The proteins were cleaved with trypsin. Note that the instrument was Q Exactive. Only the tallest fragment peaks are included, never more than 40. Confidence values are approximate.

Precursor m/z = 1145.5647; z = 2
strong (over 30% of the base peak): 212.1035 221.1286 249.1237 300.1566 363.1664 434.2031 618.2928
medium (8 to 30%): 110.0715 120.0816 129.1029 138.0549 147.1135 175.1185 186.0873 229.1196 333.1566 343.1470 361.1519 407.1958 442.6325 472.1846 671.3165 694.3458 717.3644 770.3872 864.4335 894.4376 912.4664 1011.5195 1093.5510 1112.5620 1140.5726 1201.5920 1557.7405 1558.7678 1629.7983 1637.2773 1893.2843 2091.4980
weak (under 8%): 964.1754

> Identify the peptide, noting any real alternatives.
TFNAVEAGIGESLHFVPNMEK
Confidence: almost certain, 99%

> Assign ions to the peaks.
110.0715  imm. H
120.0816  imm. F
129.1029  y1-H2O
147.1135  y1
186.0873  int. NA
212.1035  int. PN
221.1286  a2
229.1196  int. VE
249.1237  b2
300.1566  int. AVE
333.1566  int. FNA
343.1470  int. PNM
363.1664  b3
407.1958  y3
434.2031  b4
472.1846  int. PNME
618.2928  y5
694.3458  y12 2+
717.3644  y6
770.3872  y14-H2O 2+
864.4335  y7
1201.5920  y10

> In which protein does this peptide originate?
ABC transporter domain-containing protein (HMPREF9195_02272, A0AA87NKU6, Treponema medium), residues 332 to 352.

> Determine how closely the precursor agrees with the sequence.
Taking 1145.5623 as the calculated m/z, the error equals +2.1 ppm.

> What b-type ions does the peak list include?
b2, b3 and b4.